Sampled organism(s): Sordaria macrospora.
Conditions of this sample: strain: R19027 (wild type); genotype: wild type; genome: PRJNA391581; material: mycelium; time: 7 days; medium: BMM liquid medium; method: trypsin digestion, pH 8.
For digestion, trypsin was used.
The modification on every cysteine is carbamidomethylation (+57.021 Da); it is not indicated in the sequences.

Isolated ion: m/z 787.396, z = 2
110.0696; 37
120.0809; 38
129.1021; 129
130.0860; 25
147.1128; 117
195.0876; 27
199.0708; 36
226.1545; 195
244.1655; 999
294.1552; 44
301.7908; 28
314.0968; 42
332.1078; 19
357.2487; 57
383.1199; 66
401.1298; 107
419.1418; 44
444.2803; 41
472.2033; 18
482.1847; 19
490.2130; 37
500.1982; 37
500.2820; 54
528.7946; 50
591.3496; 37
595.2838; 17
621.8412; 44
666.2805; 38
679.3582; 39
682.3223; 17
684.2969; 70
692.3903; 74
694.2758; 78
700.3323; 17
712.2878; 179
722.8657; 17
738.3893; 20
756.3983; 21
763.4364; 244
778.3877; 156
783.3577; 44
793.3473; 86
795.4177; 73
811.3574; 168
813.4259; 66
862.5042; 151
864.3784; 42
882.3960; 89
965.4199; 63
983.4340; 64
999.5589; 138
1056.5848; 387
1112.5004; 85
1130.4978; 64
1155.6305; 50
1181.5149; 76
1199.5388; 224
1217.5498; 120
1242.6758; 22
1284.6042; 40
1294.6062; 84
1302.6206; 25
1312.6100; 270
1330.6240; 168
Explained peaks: y1 +K at 147.1128, y2 +P at 244.1655, y3 +L at 357.2487, y4 +S at 444.2803, y5 +F at 591.3496, y6 +T at 692.3903, y7 +A at 763.4364, y8 +V at 862.5042, y9 +H at 999.5589, y9++ at 500.2820, y10 +G at 1056.5848, y10++ at 528.7946, y11 +V at 1155.6305, y12 +S at 1242.6758, y12++ at 621.8412, y13++ +D at 679.3582, y14++ +S at 722.8657, b3 +ESD at 332.1078, b4 +S at 419.1418, b7 +VGH at 712.2878, b8 +V at 811.3574, b9 +A at 882.3960, b10 +T at 983.4340, b11 +F at 1130.4978, b12 +S at 1217.5498, b13 +L at 1330.6240, y1-H2O at 129.1021, y1-NH3 at 130.0860, y2-H2O at 226.1545, b2-H2O at 199.0708, b3-H2O at 314.0968, b4-H2O at 401.1298, b5-H2O at 500.1982, b7-H2O at 694.2758, b8-H2O at 793.3473, b9-H2O at 864.3784, b10-H2O at 965.4199, b11-H2O at 1112.5004, b12-H2O at 1199.5388, b13-H2O at 1312.6100, a7 at 684.2969, a8 at 783.3577, a13 at 1302.6206, parent-H2O++ at 778.3877, GH internal at 195.0876, VGH internal at 294.1552, immonium H at 110.0696, immonium F at 120.0809
Ranked matches:
  ESDSVGHVATFSLPK, near certain, 99%
Modified residues: none
Elemental formula: C69H108N18O24
Share of listed intensity explained: 89%
Taxon: Sordaria macrospora
Observed mass: 1572.777 Da
Residues whose order the peaks leave open: none